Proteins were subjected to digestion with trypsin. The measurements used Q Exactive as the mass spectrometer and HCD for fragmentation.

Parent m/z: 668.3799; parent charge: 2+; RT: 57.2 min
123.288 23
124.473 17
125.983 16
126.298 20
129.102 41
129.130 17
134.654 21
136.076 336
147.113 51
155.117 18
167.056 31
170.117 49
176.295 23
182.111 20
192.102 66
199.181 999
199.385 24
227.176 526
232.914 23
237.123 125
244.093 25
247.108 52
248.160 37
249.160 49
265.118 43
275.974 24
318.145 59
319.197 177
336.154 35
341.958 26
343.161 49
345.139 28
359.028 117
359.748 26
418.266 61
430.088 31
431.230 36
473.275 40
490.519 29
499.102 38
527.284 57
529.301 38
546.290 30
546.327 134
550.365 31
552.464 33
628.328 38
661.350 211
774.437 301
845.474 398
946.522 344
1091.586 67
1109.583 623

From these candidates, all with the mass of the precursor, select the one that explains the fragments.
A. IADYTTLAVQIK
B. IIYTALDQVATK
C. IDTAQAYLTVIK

B = IIYTALDQVATK.

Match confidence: 0.99
Labelled peaks: 199.181 -> a2+ | 1109.583 -> y10+ | 227.176 -> b2+ | 845.474 -> y8+ | 946.522 -> y9+ | 136.076 -> immonium Y | 774.437 -> y7+ | 661.350 -> y6+ | 319.197 -> y3+ | 546.327 -> y5+ | 237.123 -> YT-CO internal | 418.266 -> y4+ | 318.145 -> YTA-H2O internal | 247.108 -> YT-H2O internal | 147.113 -> y1+ | 343.161 -> DQV internal | 265.118 -> YT internal | 129.102 -> y1-H2O+ | 473.275 -> b4-H2O+ | 529.301 -> y5-NH3+ | 248.160 -> y2+ | 336.154 -> YTA internal | 546.290 -> y10-H2O++ | 244.093 -> DQ internal